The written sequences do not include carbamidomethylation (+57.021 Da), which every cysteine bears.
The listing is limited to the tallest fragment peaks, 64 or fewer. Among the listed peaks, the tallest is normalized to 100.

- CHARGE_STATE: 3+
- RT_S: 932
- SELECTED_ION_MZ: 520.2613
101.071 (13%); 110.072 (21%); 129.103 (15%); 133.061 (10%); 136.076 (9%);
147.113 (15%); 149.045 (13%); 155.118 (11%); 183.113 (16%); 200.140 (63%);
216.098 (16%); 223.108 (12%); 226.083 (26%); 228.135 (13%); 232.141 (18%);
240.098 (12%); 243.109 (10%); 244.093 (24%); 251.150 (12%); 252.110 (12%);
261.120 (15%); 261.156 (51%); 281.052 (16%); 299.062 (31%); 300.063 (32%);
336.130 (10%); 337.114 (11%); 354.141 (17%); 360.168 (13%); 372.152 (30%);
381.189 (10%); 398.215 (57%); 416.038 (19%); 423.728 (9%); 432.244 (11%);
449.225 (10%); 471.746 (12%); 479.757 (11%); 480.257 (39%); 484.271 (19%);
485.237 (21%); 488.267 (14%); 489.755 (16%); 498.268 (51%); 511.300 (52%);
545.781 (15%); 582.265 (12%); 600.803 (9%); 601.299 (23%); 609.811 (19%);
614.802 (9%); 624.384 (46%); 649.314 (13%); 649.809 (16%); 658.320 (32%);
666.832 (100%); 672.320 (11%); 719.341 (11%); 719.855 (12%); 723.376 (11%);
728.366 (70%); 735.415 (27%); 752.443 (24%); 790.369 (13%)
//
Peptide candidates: not identified

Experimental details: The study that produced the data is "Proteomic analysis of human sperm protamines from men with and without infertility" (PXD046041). The specimen is from Homo sapiens. The study assesses protamine isoforms and post-translational modifications in human sperm to find how they differ in infertile men with reduced sperm motility or low sperm count. Sperm from fertile normozoospermic men, infertile asthenozoospermic men and infertile oligoasthenoteratozoospermic men were analysed by top-down and bottom-up LC-MS. These bottom-up runs digest gel-isolated protamine bands with trypsin, chymotrypsin or elastase. Conditions of this sample: material: sperm; extract: acid-extracted protamines, gel bands of protamine 1 and 2. The sample was digested using trypsin. Data acquired on Orbitrap Fusion Lumos.